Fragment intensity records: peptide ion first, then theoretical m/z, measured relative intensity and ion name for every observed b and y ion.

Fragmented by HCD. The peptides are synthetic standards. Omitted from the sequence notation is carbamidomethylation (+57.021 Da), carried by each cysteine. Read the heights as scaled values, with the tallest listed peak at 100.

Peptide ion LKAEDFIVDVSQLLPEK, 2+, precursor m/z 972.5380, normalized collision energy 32
147.11	8	y1
242.19	18	b2
276.16	5	y2
313.22	8	b3
373.21	100	y3
442.27	8	b4
486.29	16	y4
557.29	13	b5
599.38	4	y5
609.32	1	b11++
673.35	2	b12++
704.36	13	b6
727.43	3	y6
814.47	13	y7
817.45	15	b7
913.54	9	y8
916.00	5	y16++
916.51	18	b8
1028.56	19	y9
1031.54	6	b9
1127.63	27	y10
1130.61	5	b10
1217.64	4	b11
1240.71	13	y11
1345.70	3	b12
1387.78	7	y12
1458.78	5	b13
1502.81	5	y13
1571.87	7	b14
1631.85	4	y14
1702.89	5	y15

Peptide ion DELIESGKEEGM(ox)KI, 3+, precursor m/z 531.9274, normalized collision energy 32
132.10	8	y1
245.08	100	b2
260.20	11	y2
358.16	23	b3
407.23	1	y3
425.72	2	y7++
454.23	6	y8++
464.25	8	y4
471.24	2	b4
497.75	26	y9++
501.24	1	b9++
562.27	51	y10++
593.30	5	y5
618.81	52	y11++
675.35	37	y12++
722.34	8	y6
850.43	2	y7
907.46	5	y8
994.49	12	y9
1123.53	11	y10

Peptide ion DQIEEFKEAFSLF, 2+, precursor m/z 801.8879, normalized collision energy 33
166.09	25	y1
244.09	100	b2
279.17	20	y2
357.18	16	b3
366.20	2	y3
486.22	7	b4
510.24	3	b8++
513.27	1	y4
545.76	1	b9++
615.26	8	b5
619.29	1	b10++
662.81	1	b11++
762.33	5	b6
841.45	4	y7
890.43	1	b7
988.51	2	y8
1019.47	5	b8
1090.51	6	b9
1117.56	2	y9
1237.57	2	b10
1246.60	2	y10
1324.61	1	b11
1359.68	1	y11

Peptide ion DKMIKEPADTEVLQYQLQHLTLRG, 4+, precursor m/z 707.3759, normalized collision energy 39
232.14	16	y2
244.13	39	b2
345.22	16	y3
348.71	20	y6++
375.17	41	b3
421.73	4	b7++
446.27	78	y4
469.28	14	y8++
488.25	32	b4
514.76	9	b9++
559.36	72	y5
565.28	6	b10++
614.84	43	y10++
616.35	10	b5
629.80	12	b11++
662.35	9	y17+++
678.87	11	y11++
696.42	100	y6
735.41	26	y12++
745.39	19	b6
784.95	7	y13++
824.47	86	y7
849.47	10	y14++
913.48	7	b8
937.56	68	y8
1028.51	7	b9
1065.62	51	y9
1228.68	44	y10
1356.74	15	y11
1469.82	9	y12

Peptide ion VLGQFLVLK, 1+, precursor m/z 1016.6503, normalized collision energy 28
260.20	19	y2
359.27	17	y3
398.24	13	b4
472.35	22	y4
545.31	55	b5
619.42	30	y5
658.39	100	b6
757.46	79	b7
804.50	18	y7
870.54	23	b8

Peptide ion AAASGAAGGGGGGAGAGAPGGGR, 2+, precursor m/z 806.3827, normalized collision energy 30
143.08	7	b2
175.12	8	y1
214.12	10	b3
289.16	3	y3
301.15	3	b4
346.18	4	y4
358.17	19	b5
429.21	31	b6
443.24	91	y5
500.25	14	b7
514.27	8	y6
556.76	4	y16++
557.27	5	b8
571.29	30	y7
592.28	5	y17++
614.29	5	b9
642.33	8	y8
699.35	25	y9
699.83	5	y20++
735.35	7	y21++
770.39	10	y10
827.41	12	y11
884.43	14	y12
941.45	18	y13
998.48	29	y14
1055.50	35	y15
1112.52	100	y16
1169.53	8	b18
1183.56	53	y17
1254.59	11	y18
1311.61	11	y19
1398.65	8	y20

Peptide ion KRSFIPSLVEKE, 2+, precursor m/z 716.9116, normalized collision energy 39
148.06	100	y1
276.16	83	y2
285.20	14	b2
405.20	22	y3
408.74	20	b7++
632.39	36	b5
643.39	21	b11++
816.47	27	b7
929.56	45	b8
1157.67	27	b10

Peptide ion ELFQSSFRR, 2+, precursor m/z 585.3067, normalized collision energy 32
175.12	89	y1
243.13	70	b2
326.68	6	y5++
331.22	3	y2
390.20	9	b3
390.71	19	y6++
464.24	70	y7++
520.79	100	y8++
565.32	11	y4
652.35	30	y5
780.41	23	y6
927.48	18	y7
995.49	33	b8

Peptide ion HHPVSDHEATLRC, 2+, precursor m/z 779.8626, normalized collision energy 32
275.13	73	b2
594.28	4	y10++
620.32	6	y5
642.80	13	y11++
711.33	17	y12++
886.42	22	y7
1284.60	100	y11

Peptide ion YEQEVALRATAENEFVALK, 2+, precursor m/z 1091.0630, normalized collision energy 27
147.11	27	y1
260.20	54	y2
331.23	92	y3
430.30	24	y4
550.21	16	b4
577.37	27	y5
738.36	16	b13++
802.88	100	b14++
833.40	17	b7
876.42	68	b15++
925.95	35	b16++
945.01	47	y17++
961.47	41	b17++
989.51	29	b8
1060.54	18	b9
1161.59	34	b10
1361.67	34	b12
1604.76	42	b14
1751.82	18	b15
1850.89	36	b16
1921.93	26	b17

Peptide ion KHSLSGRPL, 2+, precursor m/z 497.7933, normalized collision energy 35
132.10	6	y1
229.15	11	y2
266.16	15	b2
353.19	3	b3
432.25	1	b8++
433.75	62	y8++
442.28	3	y4
466.28	1	b4
529.31	14	y5
642.39	24	y6
729.43	100	y7
866.48	17	y8